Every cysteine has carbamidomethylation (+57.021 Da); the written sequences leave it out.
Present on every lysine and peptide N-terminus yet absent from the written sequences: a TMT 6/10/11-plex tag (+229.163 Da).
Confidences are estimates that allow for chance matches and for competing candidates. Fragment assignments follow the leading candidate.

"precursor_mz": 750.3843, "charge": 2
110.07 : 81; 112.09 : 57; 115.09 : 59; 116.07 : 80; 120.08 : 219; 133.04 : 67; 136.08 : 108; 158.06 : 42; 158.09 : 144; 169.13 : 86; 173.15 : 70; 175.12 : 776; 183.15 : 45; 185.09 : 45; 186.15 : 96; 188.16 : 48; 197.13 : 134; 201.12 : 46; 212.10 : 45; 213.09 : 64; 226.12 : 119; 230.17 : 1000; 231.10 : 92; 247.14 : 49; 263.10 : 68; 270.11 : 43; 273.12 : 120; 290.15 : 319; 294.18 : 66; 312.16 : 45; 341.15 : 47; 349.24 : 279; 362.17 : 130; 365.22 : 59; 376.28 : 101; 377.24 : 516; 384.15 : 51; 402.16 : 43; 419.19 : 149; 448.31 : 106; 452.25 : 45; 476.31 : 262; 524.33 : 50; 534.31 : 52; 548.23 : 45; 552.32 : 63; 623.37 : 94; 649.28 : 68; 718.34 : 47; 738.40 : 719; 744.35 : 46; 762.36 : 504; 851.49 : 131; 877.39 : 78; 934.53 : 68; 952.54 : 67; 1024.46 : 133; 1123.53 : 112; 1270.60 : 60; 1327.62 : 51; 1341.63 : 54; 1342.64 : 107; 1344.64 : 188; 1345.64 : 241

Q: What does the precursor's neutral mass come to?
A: 1498.754 Da; that is (m/z − 1.00728) times 2.

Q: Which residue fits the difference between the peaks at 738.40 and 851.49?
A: Gap of 113.09 observed, consistent with residue mass 113.08 for leucine or isoleucine (L/I).

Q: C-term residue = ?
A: R, arginine.

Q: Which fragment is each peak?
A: {"175.12": "y1", "290.15": "y2", "419.19": "y3", "548.23": "y4", "649.28": "y5", "762.36": "y6", "877.39": "y7", "1024.46": "y8", "1123.53": "y9", "377.24": "b1", "476.31": "b2", "623.37": "b3", "738.40": "b4", "851.49": "b5", "952.54": "b6", "158.09": "y1-NH3", "273.12": "y2-NH3", "402.16": "y3-NH3", "744.35": "y6-H2O", "934.53": "b6-H2O", "349.24": "a1", "448.31": "a2", "213.09": "internal TE-H2O", "231.10": "internal TE", "247.14": "internal VF", "263.10": "internal FN[+0.9840]", "362.17": "internal VFN[+0.9840]", "112.09": "imm R-NH3", "120.08": "imm F", "230.17": "tag ion"}

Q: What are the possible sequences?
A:
1) FVFN[+0.9840]LTEEDR, probability 0.99

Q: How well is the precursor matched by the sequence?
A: Computed m/z 750.3826, giving +2.3 ppm error.

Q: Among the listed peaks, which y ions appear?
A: y1, y2, y3, y4, y5, y6, y7, y8 and y9.